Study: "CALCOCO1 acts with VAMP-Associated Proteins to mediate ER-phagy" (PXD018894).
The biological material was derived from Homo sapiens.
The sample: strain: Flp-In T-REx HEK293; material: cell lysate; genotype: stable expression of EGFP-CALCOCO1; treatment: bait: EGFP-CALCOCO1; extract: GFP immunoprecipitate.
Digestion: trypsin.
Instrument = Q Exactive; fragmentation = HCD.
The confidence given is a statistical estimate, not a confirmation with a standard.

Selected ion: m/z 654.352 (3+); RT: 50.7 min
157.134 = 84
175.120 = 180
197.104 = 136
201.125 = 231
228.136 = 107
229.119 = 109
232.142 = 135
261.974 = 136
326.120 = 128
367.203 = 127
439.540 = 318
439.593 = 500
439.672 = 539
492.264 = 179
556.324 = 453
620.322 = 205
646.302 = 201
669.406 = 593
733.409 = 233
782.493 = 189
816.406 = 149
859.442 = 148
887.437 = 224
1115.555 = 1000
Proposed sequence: GRW[+15.9949]TELGALDILQM[+15.9949]LGR
Estimated confidence: likely
Observed mass: 1960.034 Da
Fragment ions: 175.120 y1, 232.142 y2, 492.264 y4, 620.322 y5, 733.409 y6, 646.302 b5, 816.406 b7, 887.437 b8, 1115.555 b10, 556.324 y5-CH4SO, 669.406 y6-CH4SO, 782.493 y7-CH4SO, 197.104 b2-NH3, 201.125 int(LD-CO), 229.119 int(LD)